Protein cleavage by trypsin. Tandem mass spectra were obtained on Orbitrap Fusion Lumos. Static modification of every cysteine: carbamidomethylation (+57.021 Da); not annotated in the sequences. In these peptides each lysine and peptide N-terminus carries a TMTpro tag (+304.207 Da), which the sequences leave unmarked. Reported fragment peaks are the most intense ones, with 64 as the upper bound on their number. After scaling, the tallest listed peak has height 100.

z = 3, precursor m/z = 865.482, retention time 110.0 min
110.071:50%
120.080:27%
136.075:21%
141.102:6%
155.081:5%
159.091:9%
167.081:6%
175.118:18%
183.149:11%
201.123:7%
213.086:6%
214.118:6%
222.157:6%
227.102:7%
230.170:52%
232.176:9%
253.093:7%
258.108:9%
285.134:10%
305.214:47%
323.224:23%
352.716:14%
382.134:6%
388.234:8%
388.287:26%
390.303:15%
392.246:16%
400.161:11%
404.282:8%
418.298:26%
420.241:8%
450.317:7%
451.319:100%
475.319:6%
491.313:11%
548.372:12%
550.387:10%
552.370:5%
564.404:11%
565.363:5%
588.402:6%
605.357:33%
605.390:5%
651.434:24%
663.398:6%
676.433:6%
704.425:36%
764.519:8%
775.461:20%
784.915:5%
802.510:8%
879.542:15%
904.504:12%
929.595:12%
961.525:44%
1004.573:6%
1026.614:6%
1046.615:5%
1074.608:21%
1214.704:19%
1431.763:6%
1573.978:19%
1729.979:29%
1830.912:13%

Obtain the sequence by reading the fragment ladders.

Precursor m/z 865.482 at 3+ works out to 2593.424 Da neutral mass.

y series, C-terminal end first, starting from the mass of water plus a proton (19.018):
y1 451.319: +432.301 = K(+304.21)
y2 550.387: +99.068 = V
y3 651.434: +101.047 = T
y4 764.519: +113.085 = L/I
y5 879.542: +115.023 = D
y6 1026.614: +147.072 = F
Spacing between the final y ion and MH+: 1567.82 = an unresolved gap

From the N-terminus, the b series, with one proton (1.007) as its origin:
b1 392.246: +391.239 = S with the terminal +304.21
b2 491.313: +99.067 = V
b3 605.357: +114.044 = N
b4 704.425: +99.068 = V
b5 775.461: +71.036 = A
b6 904.504: +129.043 = E
b7 961.525: +57.021 = G
b8 1074.608: +113.083 = L/I
b(n) 1431.763: +357.155 = an unresolved gap
b(n) 1830.912: +399.149 = an unresolved gap

The complement of y 1026.614 lies 137.06 from b 1431.763: H

Sequence with mass gaps: SVNVAEGL[357.155 Da]HFDLTVK. L is written for L/I.

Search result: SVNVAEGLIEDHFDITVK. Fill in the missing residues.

IED weighs 357.154, for the gap of 357.155.
The peptide's calculated mass is 2593.425 Da.

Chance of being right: 99%
Fragment ions: 110.071 immonium H | 120.080 immonium F | 201.123 internal TV | 214.118 internal VN | 253.093 internal DH | 258.108 internal AEG | 285.134 internal HF | 305.214 tag ion | 382.134 internal EDH | 392.246 b1 | 400.161 internal DHF | 451.319 y1 | 491.313 b2 | 550.387 y2 | 605.357 b3 | 651.434 y3 | 676.433 a4 | 704.425 b4 | 764.519 y4 | 775.461 b5 | 784.915 b12^2 | 879.542 y5 | 904.504 b6 | 961.525 b7 | 1026.614 y6 | 1046.615 a8 | 1074.608 b8 | 1431.763 b11 | 1830.912 b14